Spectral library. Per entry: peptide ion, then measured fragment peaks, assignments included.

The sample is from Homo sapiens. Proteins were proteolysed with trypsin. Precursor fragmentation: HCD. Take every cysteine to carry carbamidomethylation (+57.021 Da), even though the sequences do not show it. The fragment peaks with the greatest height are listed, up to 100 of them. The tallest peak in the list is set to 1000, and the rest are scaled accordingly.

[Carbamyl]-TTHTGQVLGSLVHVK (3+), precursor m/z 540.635
101.072 (54) [imm(Q)] 110.072 (330) [imm(H)] 117.066 (20) [a1] 120.081 (164) 129.103 (105) [y1-H2O] 130.087 (52) [y1-NH3] 131.082 (22) [int TG-CO] 133.043 (18) 136.076 (131) 141.102 (20)
143.118 (38) [int LG-CO] 145.061 (61) [b1] 147.113 (120) [y1] 159.077 (23) [int TG] 159.093 (43) 171.114 (49) [int LG] 173.129 (49) [int SL-CO] 175.119 (39) 185.166 (51) 187.145 (15)
189.069 (14) 201.125 (13) [int SL] 209.141 (99) [int VH-CO] 212.103 (21) 221.520 (71) 233.166 (36) 235.108 (17) 237.135 (305) [int VH] 239.114 (47) [int TH] 240.134 (71) [int LGS-H2O]
246.128 (96) 246.181 (107) [y2] 258.144 (58) [int LGS] 261.625 (38) 299.652 (14) 303.144 (37) 313.649 (61) 317.142 (23) 321.155 (17) 327.167 (13)
335.150 (69) [b6++] 336.205 (60) [int VHV] 340.162 (17) [int THT] 340.671 (14) 341.717 (17) [y6++] 349.186 (15) 350.221 (45) [int LVH] 355.173 (24) [a3] 357.213 (43) [int VLGS] 365.159 (14) [b3-H2O]
365.232 (16) [y3-H2O] 370.226 (19) [y7++] 383.169 (98) [b3] 383.241 (385) [y3] 398.205 (16) 409.254 (16) 424.194 (45) [int HTGQ] 437.250 (43) [int SLVH] 441.212 (20) 466.278 (108)
471.293 (39) 472.297 (43) 476.263 (18) 482.309 (181) [y4] 484.215 (137) [b4] 494.273 (242) 497.244 (17) 523.230 (55) [b5-H2O] 525.240 (60) 536.321 (25)
558.264 (208) 565.346 (53) 575.330 (45) 593.343 (257) 595.399 (94) [y5] 607.355 (69) 624.312 (19) 626.291 (94) 641.307 (101) 642.302 (16)
651.279 (73) [b6-H2O] 668.305 (23) 669.296 (1000) [b6] 682.425 (112) [y6] 697.361 (17) 706.422 (53) 721.435 (59) [y7-H2O] 723.338 (14) 725.361 (58) 733.331 (15)
739.447 (724) [y7] 740.468 (217) 741.453 (39) 750.356 (20) [b7-H2O] 751.346 (77) [b7-NH3] 768.365 (556) [b7] 805.420 (23) 818.443 (19) 852.530 (188) [y8] 1007.490 (16) [b10-H2O]
Conf.: very high

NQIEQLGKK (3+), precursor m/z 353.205
101.071 (105) [imm(Q)] 102.056 (100) [imm(E)] 114.092 (26) 115.050 (70) 119.049 (76) 120.081 (69) 129.066 (128) 129.092 (25) 129.103 (550) [y1-H2O] 130.087 (133) [y1-NH3]
132.077 (237) 136.039 (88) 136.076 (1000) 137.208 (18) 139.051 (21) 147.044 (119) 147.113 (257) [y1] 164.035 (31) 166.618 (27) [y3++] 167.045 (106)
169.097 (23) 173.129 (21) 175.120 (202) 181.061 (30) 181.098 (233) 184.072 (27) 186.124 (254) 196.145 (27) 197.129 (187) 207.113 (28)
209.056 (154) 212.104 (19) 214.155 (33) 215.139 (70) 222.492 (30) 222.519 (61) 223.161 (18) [y4++] 224.139 (32) 225.123 (53) 226.082 (123) [b2-NH3]
235.108 (79) 240.099 (144) 242.149 (32) 243.109 (120) [b2] 243.134 (31) 252.134 (80) 256.166 (21) 258.109 (59) 263.103 (19) 263.658 (67)
275.103 (53) 275.207 (63) [y2] 275.833 (67) 277.119 (248) 278.185 (25) 278.677 (120) [y5-NH3++] 280.130 (55) 286.152 (28) 292.130 (35) 293.161 (64)
294.145 (83) 295.130 (23) 299.206 (27) [int LGK] 303.178 (89) 308.162 (20) 312.845 (22) 314.218 (28) [y3-H2O] 316.502 (16) 317.217 (17) 321.155 (25)
322.174 (91) 322.641 (23) 325.186 (50) 329.847 (16) 332.230 (378) [y3] 334.193 (273) 336.157 (21) 341.858 (27) 342.705 (561) [y6-H2O++] 356.194 (26) [b3]
371.194 (27) [int QIE] 399.238 (20) 408.254 (31) [y7++] 413.245 (60) 416.262 (420) 445.314 (232) [y4] 450.198 (24) 463.272 (23) [y8-H2O++] 463.767 (18) [y8-NH3++] 468.209 (17) [b4-NH3]
485.236 (18) [b4] 526.312 (17) 527.294 (251) 544.322 (259) 555.358 (25) 556.344 (91) [y5-NH3] 573.371 (83) [y5] 684.405 (71) [y6-H2O] 685.398 (23) [y6-NH3] 702.414 (158) [y6]
Conf.: very high